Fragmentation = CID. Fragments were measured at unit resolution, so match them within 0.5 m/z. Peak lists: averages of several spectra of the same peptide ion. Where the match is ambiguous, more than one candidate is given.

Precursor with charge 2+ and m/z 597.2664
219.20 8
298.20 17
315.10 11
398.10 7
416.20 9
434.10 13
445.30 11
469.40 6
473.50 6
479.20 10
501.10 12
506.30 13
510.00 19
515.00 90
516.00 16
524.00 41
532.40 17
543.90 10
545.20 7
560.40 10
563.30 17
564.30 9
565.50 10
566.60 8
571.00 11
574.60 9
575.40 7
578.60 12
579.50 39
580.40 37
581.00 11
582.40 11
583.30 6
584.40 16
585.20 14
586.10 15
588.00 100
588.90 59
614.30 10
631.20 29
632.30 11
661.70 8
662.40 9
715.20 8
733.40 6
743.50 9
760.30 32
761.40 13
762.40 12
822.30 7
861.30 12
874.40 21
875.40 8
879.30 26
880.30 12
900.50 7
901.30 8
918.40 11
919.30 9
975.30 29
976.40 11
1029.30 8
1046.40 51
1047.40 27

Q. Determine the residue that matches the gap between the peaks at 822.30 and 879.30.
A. The gap is 57.00, which matches glycine (G), residue mass 57.02.

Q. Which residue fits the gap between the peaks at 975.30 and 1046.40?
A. The match is alanine (A): gap 71.10, residue mass 71.04.

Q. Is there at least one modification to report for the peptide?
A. Yes. To report: carbamidomethylation on C4.

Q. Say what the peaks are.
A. 219.20 -> y2 +AE | 434.10 -> y4 +NT | 563.30 -> y5 +E | 662.40 -> y6 +V | 822.30 -> y7 +C[Carbamidomethyl] | 879.30 -> y8 +G | 315.10 -> b2 +WK | 532.40 -> b4 +GC[Carbamidomethyl] | 631.20 -> b5 +V | 760.30 -> b6 +E | 874.40 -> b7 +N | 975.30 -> b8 +T | 1046.40 -> b9 +A | 524.00 -> b9^2 | 416.20 -> y4-H2O | 545.20 -> y5-H2O | 861.30 -> y8-H2O | 298.20 -> b2-NH3 | 614.30 -> b5-NH3 | 1029.30 -> b9-NH3 | 588.00 -> precursor-H2O^2 | 632.30 -> b5 iso1 | 761.40 -> b6 iso1 | 875.40 -> b7 iso1 | 880.30 -> y8 iso1 | 976.40 -> b8 iso1 | 1047.40 -> b9 iso1

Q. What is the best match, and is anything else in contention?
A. WKGC[Carbamidomethyl]VENTAE
ID confidence: very high